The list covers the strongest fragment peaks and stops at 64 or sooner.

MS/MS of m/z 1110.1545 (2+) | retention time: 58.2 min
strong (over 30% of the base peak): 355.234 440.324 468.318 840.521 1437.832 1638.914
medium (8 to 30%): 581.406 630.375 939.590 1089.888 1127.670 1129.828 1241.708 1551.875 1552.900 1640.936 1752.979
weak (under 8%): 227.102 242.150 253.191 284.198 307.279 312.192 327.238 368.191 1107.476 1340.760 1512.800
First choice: ALIGIISNPVNSTVPIAAEVLK
Match probability: 99%
Mods: none; Chemical formula: C101H175N25O30; Monoisotopic mass: 2218.2937 Da; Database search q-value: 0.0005; Precursor neutral mass: 2218.294 Da
Explained peaks: internal LIG (284.198) | a4 (327.238) | b4 (355.234) | a5 (440.324) | b5 (468.318) | b6 (581.406) | y6 (630.375) | y8 (840.521) | y9 (939.590) | y11 (1127.670) | y12 (1241.708) | y14 (1437.832) | y15 (1551.875) | y16 (1638.914)

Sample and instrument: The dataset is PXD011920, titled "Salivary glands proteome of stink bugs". Experimental condition: material: salivary glands (mature females); extract: soluble protein, trypsin digest. The protease used was trypsin. What were the spectra measured on? Q Exactive Plus.